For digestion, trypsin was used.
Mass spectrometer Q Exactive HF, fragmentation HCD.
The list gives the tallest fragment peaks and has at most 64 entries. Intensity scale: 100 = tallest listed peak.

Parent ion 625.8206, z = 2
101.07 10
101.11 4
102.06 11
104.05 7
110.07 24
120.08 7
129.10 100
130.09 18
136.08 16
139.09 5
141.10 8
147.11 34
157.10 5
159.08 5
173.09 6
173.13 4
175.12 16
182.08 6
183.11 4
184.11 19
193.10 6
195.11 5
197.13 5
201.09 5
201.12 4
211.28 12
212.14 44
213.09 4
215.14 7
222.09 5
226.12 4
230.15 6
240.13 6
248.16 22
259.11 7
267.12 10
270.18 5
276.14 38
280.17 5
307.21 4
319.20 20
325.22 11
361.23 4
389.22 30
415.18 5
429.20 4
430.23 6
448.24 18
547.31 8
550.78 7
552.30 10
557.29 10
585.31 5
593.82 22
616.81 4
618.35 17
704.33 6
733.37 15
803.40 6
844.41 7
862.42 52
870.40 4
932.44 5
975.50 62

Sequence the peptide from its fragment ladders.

The precursor appears at m/z 625.8206 with charge 2+; its neutral mass is 1249.627 Da.

y-ion ladder, read starting at the C-terminus, from H2O plus a proton (19.018):
y1 147.11: +128.09 = K
y2 248.16: +101.05 = T
y3 319.20: +71.04 = A
y4 448.24: +129.04 = E
y5 547.31: +99.07 = V
y6 618.35: +71.04 = A
y7 733.37: +115.02 = D
y8 862.42: +129.05 = E
y9 975.50: +113.08 = L/I
Remainder from the last y ion to MH+: 275.13 = a gap that could be F + Q, or K + M(+15.99)

b fragments, read from the N-terminus, starting with one proton (1.007):
b2 276.14: +275.13 = a gap that could be F + Q, or K + M(+15.99)
b3 389.22: +113.08 = L/I
b? 704.33: +315.11 = a gap that could be E + W
b? 803.40: +99.07 = V
b? 932.44: +129.04 = E
Mass difference, last b ion to MH+ minus H2O: 300.18 = unidentified residues

Together the steps give <gap 275.13>LEDAVEATK, with each open stretch written as its mass. L stands for leucine or isoleucine, which have the same mass.

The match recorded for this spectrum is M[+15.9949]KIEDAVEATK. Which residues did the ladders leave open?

M[+15.9949]K accounts for the 275.13 gap (calc. 275.130).
Total: 1249.622 Da calculated, 1249.627 Da from the precursor.

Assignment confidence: 0.99
Interpreted peaks:
101.11 → imm K
102.06 → imm E
104.05 → imm M
129.10 → y1-H2O
130.09 → y1-NH3
147.11 → y1
173.09 → internal AT
201.09 → internal EA
212.14 → b2-CH4SO
230.15 → y2-H2O
248.16 → y2
259.11 → b2-NH3
276.14 → b2
319.20 → y3
325.22 → b3-CH4SO
361.23 → a3
389.22 → b3
415.18 → internal EDAV
429.20 → internal IEDA
430.23 → y4-H2O
448.24 → y4
547.31 → y5
552.30 → y10^2
593.82 → prec-CH4SO^2
616.81 → prec-H2O^2
618.35 → y6
704.33 → b6
733.37 → y7
803.40 → b7
844.41 → y8-H2O
862.42 → y8
932.44 → b8
975.50 → y9